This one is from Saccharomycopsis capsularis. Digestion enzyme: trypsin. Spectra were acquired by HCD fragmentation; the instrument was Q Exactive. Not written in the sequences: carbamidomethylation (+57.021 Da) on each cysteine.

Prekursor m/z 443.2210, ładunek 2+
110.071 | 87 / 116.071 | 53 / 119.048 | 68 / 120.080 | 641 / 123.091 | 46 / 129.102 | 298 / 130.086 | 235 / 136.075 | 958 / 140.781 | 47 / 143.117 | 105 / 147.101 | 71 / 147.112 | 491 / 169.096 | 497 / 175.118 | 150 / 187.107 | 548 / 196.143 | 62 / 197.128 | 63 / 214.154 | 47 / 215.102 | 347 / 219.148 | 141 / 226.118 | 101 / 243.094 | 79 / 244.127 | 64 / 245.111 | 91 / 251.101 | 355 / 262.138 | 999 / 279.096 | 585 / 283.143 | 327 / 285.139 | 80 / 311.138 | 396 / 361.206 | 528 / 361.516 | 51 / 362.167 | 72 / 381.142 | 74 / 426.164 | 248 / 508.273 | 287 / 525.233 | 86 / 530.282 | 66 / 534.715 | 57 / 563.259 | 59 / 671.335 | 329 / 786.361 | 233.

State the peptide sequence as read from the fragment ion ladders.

Precursor (2+) at m/z 443.2210: neutral mass 884.427 Da.

y ions in order from the C-terminus, measured from water plus a proton (19.018):
y1 147.112: +128.094 = K
y2 262.138: +115.026 = D
y3 361.206: +99.068 = V
y4 508.273: +147.067 = F
y5 671.335: +163.062 = Y
y6 786.361: +115.026 = D
Remainder from the last y ion to MH+: 99.07 = V

Here is the b series, read from the N-terminus and starting from a proton (1.007):
b2 215.102: +214.095 = a gap that fits D + V (order open)
b4 525.233: +310.131 = a gap that fits F + Y (order open)
Subtract the last b ion from the whole peptide (MH+, less water): 342.19 = a gap that fits R + W (order open)

The assignment is VDYFVDK, and calculation gives its mass as 884.428 Da.

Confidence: 99%
Fragment annotation: y1 147.11; y2 262.14; y3 361.21; y4 508.27; y5 671.34; y6 786.36; b2 215.10; b4 525.23; y1-H2O 129.10; y1-NH3 130.09; y2-H2O 244.13; y2-NH3 245.11; a2 187.11; int DY-CO 251.10; int DY 279.10; int YF-CO 283.14; int YF 311.14; int FVD 362.17; int DYF 426.16; immonium F 120.08; immonium Y 136.08